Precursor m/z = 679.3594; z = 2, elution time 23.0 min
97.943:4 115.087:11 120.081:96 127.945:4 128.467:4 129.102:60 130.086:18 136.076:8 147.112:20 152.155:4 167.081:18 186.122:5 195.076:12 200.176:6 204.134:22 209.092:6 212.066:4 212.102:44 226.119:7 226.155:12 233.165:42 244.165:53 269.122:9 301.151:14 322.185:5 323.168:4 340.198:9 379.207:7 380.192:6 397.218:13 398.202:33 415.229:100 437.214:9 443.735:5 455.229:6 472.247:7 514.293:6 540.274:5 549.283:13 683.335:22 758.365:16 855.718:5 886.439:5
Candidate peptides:
* FLPNKDEVPNGK (99%)
Intensity explained: 74%
Cleavages seen: 7 of 11
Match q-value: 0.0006
Organism: Priestia megaterium
Observed mass: 1356.704 Da
Peak assignments:
  120.08 imm F
  129.10 y1-18
  130.09 y1-17
  147.11 y1
  186.12 y2-18
  204.13 y2
  212.10 int PN
  233.17 a2
  269.12 int PNG
  301.15 y3-17
  340.20 b3-18
  397.22 y4-18
  398.20 y4-17
  415.23 y4
  443.74 y8^2
  455.23 b4-17
  472.25 b4
  514.29 y5
  540.27 y10-18^2
  549.28 y10^2
  683.34 int PNKDEV
  758.37 y7

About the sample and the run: Derived from Priestia megaterium NBRC 15308 = ATCC 14581. Sample details: strain: NBRC 15308 (ATCC 14581). Peptides were generated by digestion with trypsin. Run on Q Exactive.